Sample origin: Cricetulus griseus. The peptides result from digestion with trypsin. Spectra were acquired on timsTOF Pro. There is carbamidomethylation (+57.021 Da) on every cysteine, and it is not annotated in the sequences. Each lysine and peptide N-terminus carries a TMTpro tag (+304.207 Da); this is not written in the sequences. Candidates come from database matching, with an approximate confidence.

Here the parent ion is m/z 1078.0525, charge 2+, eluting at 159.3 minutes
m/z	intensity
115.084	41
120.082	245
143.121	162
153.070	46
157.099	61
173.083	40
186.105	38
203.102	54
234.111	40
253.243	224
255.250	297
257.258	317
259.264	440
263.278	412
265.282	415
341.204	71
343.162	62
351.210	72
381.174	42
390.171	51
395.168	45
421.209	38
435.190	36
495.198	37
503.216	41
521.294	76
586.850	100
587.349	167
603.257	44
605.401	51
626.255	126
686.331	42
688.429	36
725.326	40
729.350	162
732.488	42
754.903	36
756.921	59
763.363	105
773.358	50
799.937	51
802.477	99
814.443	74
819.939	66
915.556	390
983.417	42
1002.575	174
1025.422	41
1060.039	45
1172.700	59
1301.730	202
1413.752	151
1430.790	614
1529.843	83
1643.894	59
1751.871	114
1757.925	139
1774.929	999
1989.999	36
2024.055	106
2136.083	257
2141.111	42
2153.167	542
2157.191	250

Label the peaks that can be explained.
120.082: F immonium
234.111: y2
343.162: int(EVN)
381.174: y3
495.198: y4-NH3
626.255: y5
688.429: b4
725.326: y6
802.477: b5
915.556: b6
983.417: y8
1002.575: b7
1172.700: b9
1301.730: b10
1413.752: b11-NH3
1430.790: b11
1529.843: b12
1643.894: b13
1757.925: b14-NH3
1774.929: b14

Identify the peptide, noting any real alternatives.
  LGVNNISGIEEVNMFTN (99%)